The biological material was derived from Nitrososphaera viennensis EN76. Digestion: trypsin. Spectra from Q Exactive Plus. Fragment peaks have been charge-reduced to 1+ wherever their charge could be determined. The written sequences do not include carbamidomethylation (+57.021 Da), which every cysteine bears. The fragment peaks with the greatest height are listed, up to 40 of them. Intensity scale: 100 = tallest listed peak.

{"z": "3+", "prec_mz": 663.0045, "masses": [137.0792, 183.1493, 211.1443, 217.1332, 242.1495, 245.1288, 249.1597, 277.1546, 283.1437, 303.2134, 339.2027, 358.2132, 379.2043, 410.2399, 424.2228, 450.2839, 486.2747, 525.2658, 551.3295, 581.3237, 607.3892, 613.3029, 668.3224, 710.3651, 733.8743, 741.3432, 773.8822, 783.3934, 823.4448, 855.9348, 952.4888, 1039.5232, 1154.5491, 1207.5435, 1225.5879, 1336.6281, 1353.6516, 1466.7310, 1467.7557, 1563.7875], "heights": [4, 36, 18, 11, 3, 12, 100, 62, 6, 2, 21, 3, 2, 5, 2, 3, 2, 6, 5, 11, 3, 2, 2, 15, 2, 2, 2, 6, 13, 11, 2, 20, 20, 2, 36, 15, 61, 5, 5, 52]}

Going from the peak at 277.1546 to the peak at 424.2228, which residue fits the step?
Observed difference: 147.0682. Matching residue: phenylalanine (F). Residue mass: 147.0684.

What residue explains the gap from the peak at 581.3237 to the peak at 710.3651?
The difference is 129.0414, which corresponds to glutamate (E), residue mass 129.0426.

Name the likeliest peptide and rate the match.
  IYFPIQADSELEMFRK, 99%

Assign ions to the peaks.
mz,ion
249.1597,a2
277.1546,b2
1353.6516,y11
1563.7875,y13
1225.5879,y10
183.1493,int(PI-CO)
339.2027,int(PIQ)
1154.5491,y9
1039.5232,y8
211.1443,int(PI)
710.3651,y5
1336.6281,y11-NH3
823.4448,y6
245.1288,int(FP)
217.1332,y3-NH3++
581.3237,y4
855.9348,y14++
525.2658,int(PIQAD)
1466.7310,y12
410.2399,int(PIQA)
242.1495,int(IQ)
450.2839,y3
358.2132,int(FPI)
303.2134,y2
613.3029,y10++
952.4888,y7
424.2228,b3
773.8822,y13-NH3++
733.8743,y12++
486.2747,int(FPIQ)
668.3224,y11-H2O++

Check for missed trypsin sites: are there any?
1 (after R15).